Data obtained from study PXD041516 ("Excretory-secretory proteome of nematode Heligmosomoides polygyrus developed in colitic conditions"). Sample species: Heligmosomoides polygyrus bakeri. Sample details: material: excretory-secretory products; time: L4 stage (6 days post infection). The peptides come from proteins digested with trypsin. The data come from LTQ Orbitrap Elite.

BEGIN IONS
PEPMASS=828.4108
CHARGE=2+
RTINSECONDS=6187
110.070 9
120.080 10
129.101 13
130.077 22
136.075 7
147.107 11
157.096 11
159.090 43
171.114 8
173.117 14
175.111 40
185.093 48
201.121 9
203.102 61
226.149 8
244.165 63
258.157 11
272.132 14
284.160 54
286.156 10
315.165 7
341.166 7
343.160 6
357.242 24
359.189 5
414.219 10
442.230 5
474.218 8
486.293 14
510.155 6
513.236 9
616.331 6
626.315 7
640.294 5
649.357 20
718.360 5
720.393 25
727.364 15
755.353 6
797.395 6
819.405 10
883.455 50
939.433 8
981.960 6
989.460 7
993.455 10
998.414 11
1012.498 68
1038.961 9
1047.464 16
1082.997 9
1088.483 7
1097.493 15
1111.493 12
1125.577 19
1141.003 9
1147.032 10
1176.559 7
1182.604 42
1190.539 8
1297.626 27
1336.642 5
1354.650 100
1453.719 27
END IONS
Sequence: TTVGDGLEYAYELPK
Probability correct: 99%
Modified residues: none
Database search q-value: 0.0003
Neutral mass: 1654.807 Da
Residues the ladder does not order: E12-L13, P14-K15
Peak annotations:
| m/z | ion |
|---|---|
| 1354.650 | y12+ |
| 1012.498 | y8+ |
| 244.165 | y2+ |
| 203.102 | b2+ |
| 284.160 | b3-H2O+ |
| 883.455 | y7+ |
| 185.093 | b2-H2O+ |
| 1182.604 | y10+ |
| 1297.626 | y11+ |
| 1453.719 | y13+ |
| 720.393 | y6+ |
| 649.357 | y5+ |
| 1125.577 | y9+ |
| 727.364 | y13++ |
| 486.293 | y4+ |
| 129.101 | y1-H2O+ |
| 157.096 | internal-VG |
| 819.405 | precursor-H2O++ |
| 201.121 | internal-TV |
| 171.114 | internal-GL |
| 474.218 | b5+ |
| 626.315 | b7-H2O+ |
| 136.075 | imm Y |
| 989.460 | b10-H2O+ |
| 755.353 | b8-H2O+ |
| 343.160 | internal-GDGL |
| 1336.642 | y12-H2O+ |
| 442.230 | y7++ |
| 718.360 | y13-H2O++ |
| 359.189 | b4+ |